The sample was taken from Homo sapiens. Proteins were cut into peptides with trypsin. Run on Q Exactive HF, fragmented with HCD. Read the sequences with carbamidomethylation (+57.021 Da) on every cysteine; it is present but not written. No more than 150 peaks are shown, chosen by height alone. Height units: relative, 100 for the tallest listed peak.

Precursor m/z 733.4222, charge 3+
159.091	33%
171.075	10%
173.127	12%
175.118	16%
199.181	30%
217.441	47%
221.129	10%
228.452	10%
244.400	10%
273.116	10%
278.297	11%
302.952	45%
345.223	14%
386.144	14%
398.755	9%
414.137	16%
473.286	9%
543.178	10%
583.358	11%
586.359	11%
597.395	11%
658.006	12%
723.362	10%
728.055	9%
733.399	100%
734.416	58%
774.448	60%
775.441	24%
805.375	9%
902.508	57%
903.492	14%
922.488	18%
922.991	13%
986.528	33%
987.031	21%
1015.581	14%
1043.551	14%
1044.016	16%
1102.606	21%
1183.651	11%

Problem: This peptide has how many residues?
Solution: It contains 19 residues.

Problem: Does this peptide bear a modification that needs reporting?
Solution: No modification to report.

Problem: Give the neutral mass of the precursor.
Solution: Applying (m/z − 1.00728) × 3 yields 2197.245 Da.

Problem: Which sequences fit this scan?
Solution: ILKLEKENQSLQSTIQGLR
Estimated confidence: firm, 99%

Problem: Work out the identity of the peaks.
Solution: 175.118 is y1, 199.181 is a2, 345.223 is y3, 473.286 is y4, 586.359 is y5, 597.395 is b5, 774.448 is y7, 902.508 is y8, 922.488 is y16++, 922.991 is y16++ isotope, 986.528 is y17++, 987.031 is y17++ isotope, 1015.581 is y9, 1102.606 is y10, 1183.651 is b10

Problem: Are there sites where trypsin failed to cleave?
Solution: Number missed: 2, directly after K3 and K6.

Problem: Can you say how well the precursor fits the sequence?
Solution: m/z calculated: 733.4216. Resulting error: +0.8 ppm.

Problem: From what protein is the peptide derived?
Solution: Protein Daple (CCDC88C, Q9P219), residues 465 to 483.